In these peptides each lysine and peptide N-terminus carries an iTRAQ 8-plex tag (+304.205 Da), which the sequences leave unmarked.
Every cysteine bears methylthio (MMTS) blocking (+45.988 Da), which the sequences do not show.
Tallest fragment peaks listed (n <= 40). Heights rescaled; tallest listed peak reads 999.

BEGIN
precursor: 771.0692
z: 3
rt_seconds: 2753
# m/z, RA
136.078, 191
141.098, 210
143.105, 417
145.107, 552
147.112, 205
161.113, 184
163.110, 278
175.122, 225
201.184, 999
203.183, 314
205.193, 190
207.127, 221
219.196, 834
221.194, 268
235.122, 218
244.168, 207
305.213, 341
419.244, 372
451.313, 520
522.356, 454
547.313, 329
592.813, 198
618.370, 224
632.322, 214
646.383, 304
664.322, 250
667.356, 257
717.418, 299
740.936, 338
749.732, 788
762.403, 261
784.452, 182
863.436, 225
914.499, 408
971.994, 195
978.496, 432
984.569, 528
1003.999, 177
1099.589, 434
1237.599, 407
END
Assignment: NQVAM[Oxidation]NPHN[Deamidated]TVFDAK (99%)
Mods: oxidation on M5 and deamidation on N9; Elemental formula: C86[13C]14H159N27[15N]2O31S; Calculated mass: 2310.1888 Da; From protein: Heat shock 70 kDa protein (Lalb_Chr13g0300741, A0A6A4PJK5); Observed mass: 2310.186 Da; Residues the ladder does not order: N1-Q2, M5-N6, P7-H8, T10-V11, F12-D13
Peaks accounted for: 305.213 is tag ion; 451.313 is y1+; 522.356 is y2+; 547.313 is b2+; 646.383 is b3+; 664.322 is b9++; 667.356 is y9++; 717.418 is b4+; 749.732 is parent-CH4SO+++; 784.452 is y4+; 914.499 is b6-CH4SO+; 978.496 is b6+; 984.569 is y6+; 1099.589 is y7+

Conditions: The study's record names Lupinus albus and Lupinus mutabilis. Sample details: material: embryonic axes; time: 96 h in vitro culture; medium: Heller medium. Digestion protease: trypsin. The spectra were recorded on Q Exactive.